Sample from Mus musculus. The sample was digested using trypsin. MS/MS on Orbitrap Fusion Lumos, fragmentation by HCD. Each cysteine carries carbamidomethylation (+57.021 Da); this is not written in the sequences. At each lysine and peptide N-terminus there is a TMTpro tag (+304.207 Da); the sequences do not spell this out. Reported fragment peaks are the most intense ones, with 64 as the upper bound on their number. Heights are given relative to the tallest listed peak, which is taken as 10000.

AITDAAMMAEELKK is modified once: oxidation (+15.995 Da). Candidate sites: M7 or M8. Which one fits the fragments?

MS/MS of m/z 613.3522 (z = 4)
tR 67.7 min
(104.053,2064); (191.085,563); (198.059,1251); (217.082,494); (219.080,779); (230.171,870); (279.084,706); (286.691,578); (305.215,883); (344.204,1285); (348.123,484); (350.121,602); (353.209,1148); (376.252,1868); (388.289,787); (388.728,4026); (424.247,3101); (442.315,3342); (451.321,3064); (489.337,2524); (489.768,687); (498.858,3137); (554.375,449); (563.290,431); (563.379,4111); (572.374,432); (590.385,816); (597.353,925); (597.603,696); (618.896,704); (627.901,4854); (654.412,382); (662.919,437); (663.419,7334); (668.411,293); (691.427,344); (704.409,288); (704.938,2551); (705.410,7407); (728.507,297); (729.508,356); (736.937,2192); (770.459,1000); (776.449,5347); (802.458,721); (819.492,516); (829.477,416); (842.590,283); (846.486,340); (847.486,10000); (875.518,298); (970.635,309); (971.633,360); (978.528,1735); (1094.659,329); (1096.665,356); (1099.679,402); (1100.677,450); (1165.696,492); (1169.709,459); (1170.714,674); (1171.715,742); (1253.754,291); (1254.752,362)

M8, not M7, is consistent with y7²⁺ at 736.937 and b7 at 978.528. The peptide is AITDAAMM(ox)AEELKK; the site is M8.

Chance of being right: 99%
Fragment assignments:
| m/z | ion |
|---|---|
| 451.321 | y1 |
| 442.315 | y2²⁺ |
| 498.858 | y3²⁺ |
| 563.379 | y4²⁺ |
| 627.901 | y5²⁺ |
| 663.419 | y6²⁺ |
| 736.937 | y7²⁺ |
| 802.458 | y8²⁺ |
| 376.252 | b1 |
| 489.337 | b2 |
| 590.385 | b3 |
| 705.410 | b4 |
| 776.449 | b5 |
| 847.486 | b6 |
| 978.528 | b7 |
| 554.375 | y4-H2O²⁺ |
| 618.896 | y5-H2O²⁺ |
| 654.412 | y6-H2O²⁺ |
| 704.938 | y7-CH4SO²⁺ |
| 770.459 | y8-CH4SO²⁺ |
| 572.374 | b3-H2O |
| 829.477 | b6-H2O |
| 819.492 | a6 |
| 597.353 | prec-CH4SO⁴⁺ |
| 191.085 | int. M(ox)A-CO |
| 217.082 | int. TD |
| 219.080 | int. M(ox)A |
| 279.084 | int. MM(ox) |
| 348.123 | int. M(ox)AE |
| 350.121 | int. AMM(ox) |
| 104.053 | immonium M |
| 305.215 | whole tag |
| 597.603 | prec-CH4SO⁴⁺ isotope |